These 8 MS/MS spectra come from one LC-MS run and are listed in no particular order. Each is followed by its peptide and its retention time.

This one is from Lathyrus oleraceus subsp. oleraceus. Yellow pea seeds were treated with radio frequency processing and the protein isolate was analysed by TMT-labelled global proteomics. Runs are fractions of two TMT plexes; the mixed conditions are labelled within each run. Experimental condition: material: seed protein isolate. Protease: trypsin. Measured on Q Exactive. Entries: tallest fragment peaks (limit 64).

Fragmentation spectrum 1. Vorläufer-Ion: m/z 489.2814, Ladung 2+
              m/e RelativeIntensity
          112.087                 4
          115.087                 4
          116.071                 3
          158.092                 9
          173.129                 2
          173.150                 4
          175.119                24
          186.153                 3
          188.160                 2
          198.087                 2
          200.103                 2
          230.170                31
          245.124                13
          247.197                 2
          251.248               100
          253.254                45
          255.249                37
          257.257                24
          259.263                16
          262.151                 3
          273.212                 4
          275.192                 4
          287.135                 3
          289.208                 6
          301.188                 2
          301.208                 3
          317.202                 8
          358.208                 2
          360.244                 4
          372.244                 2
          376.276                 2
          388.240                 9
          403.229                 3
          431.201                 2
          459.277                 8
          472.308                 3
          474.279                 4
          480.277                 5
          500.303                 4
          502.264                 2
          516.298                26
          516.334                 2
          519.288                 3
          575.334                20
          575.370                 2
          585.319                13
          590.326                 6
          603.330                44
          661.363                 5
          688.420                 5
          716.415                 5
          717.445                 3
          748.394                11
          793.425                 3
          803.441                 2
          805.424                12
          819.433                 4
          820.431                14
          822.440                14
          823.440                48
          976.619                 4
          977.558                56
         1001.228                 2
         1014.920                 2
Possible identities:
1. (tmt)-SAAGSISR 99%
Peak assignments:
precursor: 977.558
b(5): 603.330
intact tag: 230.170
b(4): 516.298
y(1): 175.119
a(5): 575.334
y(2)-NH3: 245.124
b(5)-H2O: 585.319
b(2): 388.240
y(1)-NH3: 158.092
b(3): 459.277
b(1): 317.202
y(6): 590.326
a(1): 289.208
y(7): 661.363
b(6): 716.415
a(6): 688.420
precursor-H2O++: 480.277
a(2): 360.244
imm(R-NH3): 112.087
y(5): 519.288
int(AAGS): 287.135
y(2): 262.151
b(7): 803.441
y(5)-NH3: 502.264
y(3)-NH3: 358.208
int(AAG): 200.103
RT: 10.4 min

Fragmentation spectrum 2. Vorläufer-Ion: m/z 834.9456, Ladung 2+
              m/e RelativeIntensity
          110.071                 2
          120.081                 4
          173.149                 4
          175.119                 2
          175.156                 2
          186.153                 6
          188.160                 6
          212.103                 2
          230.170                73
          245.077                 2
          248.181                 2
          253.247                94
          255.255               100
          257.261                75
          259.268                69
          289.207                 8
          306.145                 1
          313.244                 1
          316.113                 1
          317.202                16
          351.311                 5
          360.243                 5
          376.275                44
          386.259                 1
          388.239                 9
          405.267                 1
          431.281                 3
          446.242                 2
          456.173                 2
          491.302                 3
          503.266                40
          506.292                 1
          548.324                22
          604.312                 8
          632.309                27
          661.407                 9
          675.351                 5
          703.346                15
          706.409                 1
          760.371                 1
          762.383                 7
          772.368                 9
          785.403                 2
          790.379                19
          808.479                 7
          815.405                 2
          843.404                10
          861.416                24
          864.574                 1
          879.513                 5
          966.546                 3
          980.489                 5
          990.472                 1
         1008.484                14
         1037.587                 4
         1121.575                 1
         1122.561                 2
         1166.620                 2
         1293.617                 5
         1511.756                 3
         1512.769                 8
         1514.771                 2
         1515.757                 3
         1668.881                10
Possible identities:
1. (tmt)-SADEASAFIGDK(tmt) 99%
Peak assignments:
intact tag: 230.170
y(1): 376.275
b(3): 503.266
b(4): 632.309
b(7): 861.416
y(3): 548.324
b(6): 790.379
b(1): 317.202
b(5): 703.346
b(8): 1008.484
b(7)-H2O: 843.404
precursor: 1668.881
b(2): 388.239
y(4): 661.407
b(6)-H2O: 772.368
a(1): 289.207
a(4): 604.312
y(5): 808.479
a(6): 762.383
a(5): 675.351
a(2): 360.243
b(11): 1293.617
a(8): 980.489
y(6): 879.513
imm(F): 120.081
y(8): 1037.587
y(7): 966.546
y(2): 491.302
y(9): 1166.620
int(SAF): 306.145
b(9): 1121.575
int(ADE): 316.113
b(8)-H2O: 990.472
RT: 51.0 min

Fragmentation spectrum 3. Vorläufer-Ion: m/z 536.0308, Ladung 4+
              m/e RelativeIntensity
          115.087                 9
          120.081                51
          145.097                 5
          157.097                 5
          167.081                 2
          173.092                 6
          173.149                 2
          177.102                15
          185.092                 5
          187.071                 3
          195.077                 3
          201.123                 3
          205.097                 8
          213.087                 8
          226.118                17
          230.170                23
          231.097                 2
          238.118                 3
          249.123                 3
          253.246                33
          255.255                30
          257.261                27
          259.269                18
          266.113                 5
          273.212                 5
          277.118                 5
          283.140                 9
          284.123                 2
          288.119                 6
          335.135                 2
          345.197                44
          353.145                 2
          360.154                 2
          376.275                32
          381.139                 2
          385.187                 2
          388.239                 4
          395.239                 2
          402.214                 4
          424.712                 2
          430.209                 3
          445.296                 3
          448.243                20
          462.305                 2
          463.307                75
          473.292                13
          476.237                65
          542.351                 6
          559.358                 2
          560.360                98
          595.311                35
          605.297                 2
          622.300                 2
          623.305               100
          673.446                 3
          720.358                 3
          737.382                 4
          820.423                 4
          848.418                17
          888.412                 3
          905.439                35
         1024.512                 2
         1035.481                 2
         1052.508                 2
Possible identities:
1. (tmt)-DMFPQGFETADLPSK(tmt) 99%
Peak assignments:
b(3): 623.305
y(3): 560.360
y(2): 463.307
b(2): 476.237
imm(F): 120.081
b(1): 345.197
b(6): 905.439
a(3): 595.311
y(1): 376.275
intact tag: 230.170
a(2): 448.243
b(5): 848.418
int(PQ): 226.118
int(GF-CO): 177.102
int(PQG): 283.140
int(ET-H2O): 213.087
int(GF): 205.097
int(TAD): 288.119
int(TA): 173.092
y(3)-H2O: 542.351
int(TA-CO): 145.097
int(FE): 277.118
int(PS): 185.092
int(PS-CO): 157.097
a(5): 820.423
y(2)-H2O: 445.296
b(6)-NH3: 888.412
int(AD): 187.071
int(FE-CO): 249.123
y(4): 673.446
b(4): 720.358
int(FPQG): 430.209
b(7)-NH3: 1035.481
int(ET): 231.097
a(7): 1024.512
b(7): 1052.508
b(3)-H2O: 605.297
int(PS-H2O): 167.081
RT: 69.6 min

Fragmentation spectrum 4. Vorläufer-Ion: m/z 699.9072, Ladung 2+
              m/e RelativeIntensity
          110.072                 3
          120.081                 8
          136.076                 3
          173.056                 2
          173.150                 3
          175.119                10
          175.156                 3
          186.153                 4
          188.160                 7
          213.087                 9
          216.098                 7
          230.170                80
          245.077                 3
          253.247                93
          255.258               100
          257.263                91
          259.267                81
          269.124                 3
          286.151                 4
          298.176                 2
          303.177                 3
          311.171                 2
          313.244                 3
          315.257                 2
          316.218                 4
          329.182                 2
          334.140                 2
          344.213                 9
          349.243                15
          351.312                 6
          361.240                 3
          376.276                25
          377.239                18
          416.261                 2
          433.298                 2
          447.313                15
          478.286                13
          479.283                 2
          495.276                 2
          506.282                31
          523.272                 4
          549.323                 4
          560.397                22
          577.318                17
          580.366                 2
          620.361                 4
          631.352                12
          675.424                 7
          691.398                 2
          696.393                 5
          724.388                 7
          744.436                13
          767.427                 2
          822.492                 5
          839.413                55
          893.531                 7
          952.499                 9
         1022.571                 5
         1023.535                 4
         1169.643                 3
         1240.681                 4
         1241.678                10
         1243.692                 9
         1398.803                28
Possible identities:
1. (tmt)-FEAFDLAK(tmt) 99%
Peak assignments:
intact tag: 230.170
b(5): 839.413
b(2): 506.282
precursor: 1398.803
y(1): 376.276
y(3): 560.397
b(1): 377.239
b(3): 577.318
a(1): 349.243
y(2): 447.313
a(2): 478.286
b(6): 952.499
imm(F): 120.081
b(4): 724.388
y(6): 893.531
y(4): 675.424
y(5): 822.492
a(4): 696.393
y(7): 1022.571
b(7): 1023.535
a(3): 549.323
int(AFD): 334.140
precursor-NH3++: 691.398
RT: 65.0 min

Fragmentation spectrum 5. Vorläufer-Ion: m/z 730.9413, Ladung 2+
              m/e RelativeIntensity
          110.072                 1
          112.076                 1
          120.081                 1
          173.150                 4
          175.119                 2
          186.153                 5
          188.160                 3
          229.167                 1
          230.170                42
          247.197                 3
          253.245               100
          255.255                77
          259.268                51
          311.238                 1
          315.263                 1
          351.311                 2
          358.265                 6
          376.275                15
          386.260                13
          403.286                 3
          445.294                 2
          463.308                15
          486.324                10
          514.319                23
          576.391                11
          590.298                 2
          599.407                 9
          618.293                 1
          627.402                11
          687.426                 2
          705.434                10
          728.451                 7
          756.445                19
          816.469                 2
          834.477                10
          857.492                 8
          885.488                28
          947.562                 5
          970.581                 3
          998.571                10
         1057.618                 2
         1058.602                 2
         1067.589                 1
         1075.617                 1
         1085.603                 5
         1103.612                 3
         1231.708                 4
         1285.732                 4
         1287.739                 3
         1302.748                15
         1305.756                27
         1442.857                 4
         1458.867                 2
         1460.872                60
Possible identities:
1. (tmt)-RQLEELSK(tmt) 90%
Peak assignments:
precursor: 1460.872
intact tag: 230.170
b(5): 885.488
b(4): 756.445
y(2): 463.308
y(1): 376.275
b(3): 627.402
y(3): 576.391
y(5): 834.477
b(6): 998.571
y(4): 705.434
y(1)-H2O: 358.265
b(7): 1085.603
y(6): 947.562
a(6): 970.581
y(7)-H2O: 1057.618
y(7)-NH3: 1058.602
y(4)-H2O: 687.426
y(5)-H2O: 816.469
y(2)-H2O: 445.294
y(7): 1075.617
b(7)-H2O: 1067.589
RT: 44.7 min

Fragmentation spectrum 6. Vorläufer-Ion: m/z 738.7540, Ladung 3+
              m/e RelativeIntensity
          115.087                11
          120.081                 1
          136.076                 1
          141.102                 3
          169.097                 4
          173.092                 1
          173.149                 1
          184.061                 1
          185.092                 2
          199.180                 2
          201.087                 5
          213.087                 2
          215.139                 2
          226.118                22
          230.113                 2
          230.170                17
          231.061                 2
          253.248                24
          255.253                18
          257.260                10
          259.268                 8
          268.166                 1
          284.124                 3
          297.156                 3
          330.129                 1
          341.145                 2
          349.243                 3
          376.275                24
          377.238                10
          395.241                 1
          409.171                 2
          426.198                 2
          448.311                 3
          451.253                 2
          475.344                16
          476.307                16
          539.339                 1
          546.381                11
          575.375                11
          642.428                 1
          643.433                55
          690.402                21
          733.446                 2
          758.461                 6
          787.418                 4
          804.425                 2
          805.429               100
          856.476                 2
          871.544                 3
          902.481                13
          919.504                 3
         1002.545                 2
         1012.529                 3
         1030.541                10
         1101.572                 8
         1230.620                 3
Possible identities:
1. (tmt)-FVVDDPQAELIDPAVK(tmt) 99%
Peak assignments:
b(5): 805.429
y(4): 643.433
y(1): 376.275
int(PQ): 226.118
b(4): 690.402
intact tag: 230.170
y(2): 475.344
b(2): 476.307
b(6): 902.481
y(3): 546.381
b(3): 575.375
b(1): 377.238
b(7): 1030.541
b(8): 1101.572
y(5): 758.461
int(AE): 201.087
int(PA): 169.097
b(5)-H2O: 787.418
b(7)-H2O: 1012.529
int(DPA): 284.124
y(15)++: 919.504
a(1): 349.243
b(9): 1230.620
int(PQA): 297.156
a(2): 448.311
int(PA-CO): 141.102
y(6): 871.544
int(DP): 213.087
a(7): 1002.545
int(DP-CO): 185.092
int(DPQ): 341.145
int(DD): 231.061
int(PQAE): 426.198
int(VDD): 330.129
imm(F): 120.081
int(AE-CO): 173.092
int(PAV): 268.166
RT: 74.9 min

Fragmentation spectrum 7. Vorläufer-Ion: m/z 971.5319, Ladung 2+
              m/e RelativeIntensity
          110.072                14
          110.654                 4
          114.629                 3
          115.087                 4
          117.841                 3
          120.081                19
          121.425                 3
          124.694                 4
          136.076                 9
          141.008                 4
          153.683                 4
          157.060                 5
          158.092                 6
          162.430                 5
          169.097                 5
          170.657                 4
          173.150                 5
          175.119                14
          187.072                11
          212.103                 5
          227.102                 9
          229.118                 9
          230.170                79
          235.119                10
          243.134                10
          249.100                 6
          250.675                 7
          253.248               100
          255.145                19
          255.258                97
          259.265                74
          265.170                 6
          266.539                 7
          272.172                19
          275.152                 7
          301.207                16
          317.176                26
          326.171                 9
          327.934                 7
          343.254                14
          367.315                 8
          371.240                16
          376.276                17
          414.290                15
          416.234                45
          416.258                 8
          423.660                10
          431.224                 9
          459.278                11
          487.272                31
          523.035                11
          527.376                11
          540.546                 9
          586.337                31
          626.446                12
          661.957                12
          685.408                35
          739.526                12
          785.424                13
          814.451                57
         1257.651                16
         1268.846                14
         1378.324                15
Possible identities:
1. (tmt)-ADAVVEITEWVEVPR 99%
Peak assignments:
intact tag: 230.170
b(6): 814.451
b(2): 416.234
b(5): 685.408
b(4): 586.337
b(3): 487.272
y(2): 272.172
y(2)-NH3: 255.145
y(3): 371.240
y(10): 1257.651
b(1): 301.207
y(1): 175.119
y(6): 785.424
a(3): 459.278
int(EVP): 326.171
y(1)-NH3: 158.092
RT: 84.3 min

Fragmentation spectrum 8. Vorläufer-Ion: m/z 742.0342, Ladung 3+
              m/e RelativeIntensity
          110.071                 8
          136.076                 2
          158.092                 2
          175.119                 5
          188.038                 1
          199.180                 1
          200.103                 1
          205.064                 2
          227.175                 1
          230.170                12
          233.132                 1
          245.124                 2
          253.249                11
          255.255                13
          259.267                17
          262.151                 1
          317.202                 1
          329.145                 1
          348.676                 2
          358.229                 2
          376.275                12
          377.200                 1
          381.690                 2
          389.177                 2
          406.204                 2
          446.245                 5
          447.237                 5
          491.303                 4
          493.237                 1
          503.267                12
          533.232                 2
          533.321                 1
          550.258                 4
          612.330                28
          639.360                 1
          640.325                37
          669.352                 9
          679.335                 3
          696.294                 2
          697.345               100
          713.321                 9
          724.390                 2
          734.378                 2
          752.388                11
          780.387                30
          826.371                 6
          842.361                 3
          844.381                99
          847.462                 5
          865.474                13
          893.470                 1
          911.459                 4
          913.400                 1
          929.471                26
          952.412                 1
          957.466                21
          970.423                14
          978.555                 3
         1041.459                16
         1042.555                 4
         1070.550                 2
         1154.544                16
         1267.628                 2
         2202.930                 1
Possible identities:
1. (tmt)-SEGHGM(ox)IILAGAEYGSGSSR 99%
Peak assignments:
b(5): 697.345
b(6): 844.381
b(4): 640.325
b(6)-CH4SO: 780.387
a(4): 612.330
a(7): 929.471
b(7): 957.466
y(11): 1041.459
y(12): 1154.544
y(10): 970.423
intact tag: 230.170
b(3): 503.267
y(7): 713.321
a(5): 669.352
imm(H): 110.071
b(6)-H2O: 826.371
b(2): 446.245
y(1): 175.119
y(6): 550.258
a(8): 1042.555
b(5)-H2O: 679.335
y(8): 842.361
imm(Y): 136.076
y(13): 1267.628
b(8): 1070.550
int(GM(ox)): 205.064
y(6)-NH3: 533.232
y(2)-NH3: 245.124
y(4)-NH3: 389.177
y(4): 406.204
y(7)-NH3: 696.294
y(1)-NH3: 158.092
int(II-CO): 199.180
y(9): 913.400
y(2): 262.151
int(AGA): 200.103
int(AGAE): 329.145
b(7)-CH4SO: 893.470
y(5): 493.237
y(10)-H2O: 952.412
b(1): 317.202
int(II): 227.175
RT: 38.8 min